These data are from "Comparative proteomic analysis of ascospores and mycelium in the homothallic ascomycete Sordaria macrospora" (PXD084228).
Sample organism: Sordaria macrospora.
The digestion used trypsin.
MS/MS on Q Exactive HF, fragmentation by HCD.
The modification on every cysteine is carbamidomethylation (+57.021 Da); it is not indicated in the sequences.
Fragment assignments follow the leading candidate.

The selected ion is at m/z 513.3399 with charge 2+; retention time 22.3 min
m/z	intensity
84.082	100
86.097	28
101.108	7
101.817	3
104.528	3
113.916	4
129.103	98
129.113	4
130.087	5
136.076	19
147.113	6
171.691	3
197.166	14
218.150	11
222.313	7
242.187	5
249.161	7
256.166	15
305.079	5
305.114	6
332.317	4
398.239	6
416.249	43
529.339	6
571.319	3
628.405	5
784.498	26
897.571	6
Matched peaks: [(147.113, "y1 +K"), (218.150, "y2 +A"), (416.249, "y4 +PT"), (529.339, "y5 +L"), (628.405, "y6 +V"), (784.498, "y8 +GV"), (897.571, "y9 +I"), (242.187, "b2 +KI"), (129.103, "y1-H2O"), (130.087, "y1-NH3"), (398.239, "y4-H2O"), (256.166, "y5-H2O^2"), (101.108, "a1"), (84.082, "imm. K-NH3"), (86.097, "imm. L/I")]
Suggested sequence: KIGVVLPTAK 99%
Modifications: none | Molecular formula: C48H88N12O12 | Precursor error: +0.8 ppm | Bond coverage: 7 of 9 | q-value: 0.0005 | Protein's organism: Sordaria macrospora | Measured neutral mass: 1024.665 Da